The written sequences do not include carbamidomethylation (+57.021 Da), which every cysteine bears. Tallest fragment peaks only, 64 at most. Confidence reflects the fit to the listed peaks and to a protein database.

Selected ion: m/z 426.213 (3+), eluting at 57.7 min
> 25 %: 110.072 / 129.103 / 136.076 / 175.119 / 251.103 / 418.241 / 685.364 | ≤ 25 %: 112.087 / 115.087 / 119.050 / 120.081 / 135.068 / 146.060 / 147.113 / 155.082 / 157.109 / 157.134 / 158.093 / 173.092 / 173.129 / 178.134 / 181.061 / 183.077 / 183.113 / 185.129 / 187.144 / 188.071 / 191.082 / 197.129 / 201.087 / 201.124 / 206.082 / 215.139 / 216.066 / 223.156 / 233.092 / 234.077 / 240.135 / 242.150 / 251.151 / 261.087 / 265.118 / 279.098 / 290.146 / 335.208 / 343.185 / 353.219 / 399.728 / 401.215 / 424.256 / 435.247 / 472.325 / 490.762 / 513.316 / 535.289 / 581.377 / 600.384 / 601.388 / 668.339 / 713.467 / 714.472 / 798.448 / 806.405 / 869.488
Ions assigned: imm(R-NH3) = 112.087, imm(Y) = 136.076, y(1)-H2O = 157.109, int(AL-CO) = 157.134, y(1)-NH3 = 158.093, int(EA-CO) = 173.092, y(1) = 175.119, int(EA-H2O) = 183.077, int(AL) = 185.129, int(EA) = 201.087, a(2) = 251.103, b(2)-H2O = 261.087, b(2) = 279.098, y(2) = 290.146, y(6) 2+ = 343.185, y(7) 2+ = 399.728, y(3)-NH3 = 401.215, y(3) = 418.241, y(8) 2+ = 435.247, y(9)-H2O 2+ = 490.762, y(4)-H2O = 513.316, y(6)-NH3 = 668.339, y(6) = 685.364, y(7) = 798.448, y(8) = 869.488
ID: DYEALN(-17.03)GLKDR (leaning, 70%)
Observed mass: 1275.617 Da

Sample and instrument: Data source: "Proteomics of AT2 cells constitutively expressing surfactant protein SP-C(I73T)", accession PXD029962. This one is from Mus musculus. Sample conditions: strain: C57BL/6J; material: isolated lung alveolar type 2 cells; genotype: Sftpc I73T knock-in (I73T/CreERT). Proteolytic enzyme: trypsin. How were the spectra acquired? On Q Exactive HF, using HCD.